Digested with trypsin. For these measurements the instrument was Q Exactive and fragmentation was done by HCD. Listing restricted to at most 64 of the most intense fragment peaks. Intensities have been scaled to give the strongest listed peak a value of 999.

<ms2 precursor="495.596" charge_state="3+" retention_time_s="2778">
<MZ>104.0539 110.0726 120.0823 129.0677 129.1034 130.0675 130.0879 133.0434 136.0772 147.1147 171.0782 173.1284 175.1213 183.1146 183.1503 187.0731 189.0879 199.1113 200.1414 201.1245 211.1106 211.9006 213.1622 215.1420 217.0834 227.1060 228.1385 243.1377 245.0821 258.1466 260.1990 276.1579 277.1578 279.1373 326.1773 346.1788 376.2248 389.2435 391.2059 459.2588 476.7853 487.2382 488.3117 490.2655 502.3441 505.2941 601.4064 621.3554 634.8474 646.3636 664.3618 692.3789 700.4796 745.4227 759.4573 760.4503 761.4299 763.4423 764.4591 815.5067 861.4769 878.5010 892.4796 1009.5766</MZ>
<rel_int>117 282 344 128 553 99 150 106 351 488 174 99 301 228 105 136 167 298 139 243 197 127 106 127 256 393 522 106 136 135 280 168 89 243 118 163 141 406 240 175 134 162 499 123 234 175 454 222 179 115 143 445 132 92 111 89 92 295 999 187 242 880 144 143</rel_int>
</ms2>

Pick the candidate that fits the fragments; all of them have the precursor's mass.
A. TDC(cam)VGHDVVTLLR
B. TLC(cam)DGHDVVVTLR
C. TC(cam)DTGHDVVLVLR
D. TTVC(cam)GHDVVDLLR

A fits best.

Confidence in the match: 99%
Ions assigned:
110.0726,imm H
133.0434,imm C(cam)
175.1213,y1
189.0879,a2
217.0834,b2
476.7853,y8^2+
502.3441,y4
505.2941,y9^2+
601.4064,y5
634.8474,y11^2+
700.4796,y6
815.5067,y7
1009.5766,y9